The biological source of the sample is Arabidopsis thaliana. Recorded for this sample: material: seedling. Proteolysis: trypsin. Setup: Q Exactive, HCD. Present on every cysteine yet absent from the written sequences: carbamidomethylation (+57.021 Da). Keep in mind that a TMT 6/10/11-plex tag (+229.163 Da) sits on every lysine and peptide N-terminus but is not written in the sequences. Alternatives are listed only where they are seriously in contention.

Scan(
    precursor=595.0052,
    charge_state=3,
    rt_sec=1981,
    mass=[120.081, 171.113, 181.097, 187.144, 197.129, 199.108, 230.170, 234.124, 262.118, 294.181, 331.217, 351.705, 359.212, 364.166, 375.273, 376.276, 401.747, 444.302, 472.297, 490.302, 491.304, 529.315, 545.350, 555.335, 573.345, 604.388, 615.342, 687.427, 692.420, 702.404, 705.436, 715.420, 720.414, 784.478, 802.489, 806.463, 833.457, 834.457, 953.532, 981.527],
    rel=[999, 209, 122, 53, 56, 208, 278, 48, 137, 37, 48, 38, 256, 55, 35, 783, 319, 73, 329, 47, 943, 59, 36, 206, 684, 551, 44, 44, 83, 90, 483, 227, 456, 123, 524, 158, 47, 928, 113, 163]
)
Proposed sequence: EITFNFPTIDK - high, 99%
Modified residues: only the fixed ones | Molecular formula: C78[13C]8H133N15[15N]2O23 | Intensity explained: 93% | Cleavages seen: 10 of 10 | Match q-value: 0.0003 | Measured neutral mass: 1781.994 Da
Fragment matches: immonium F (120.081), internal-PT-CO (171.113), internal-PT-H2O (181.097), internal-PT (199.108), cleaved tag (230.170), internal-FN-CO (234.124), internal-FN (262.118), y3-NH3^2 (294.181), a1 (331.217), b1 (359.212), y1 (376.276), y5^2 (401.747), a2 (444.302), b2 (472.297), y2 (491.304), a3 (545.350), b3-H2O (555.335), b3 (573.345), y3 (604.388), y4-H2O (687.427), a4 (692.420), b4-H2O (702.404), y4 (705.436), b4 (720.414), y5-H2O (784.478), y5 (802.489), a5 (806.463), b5 (834.457), a6 (953.532), b6 (981.527)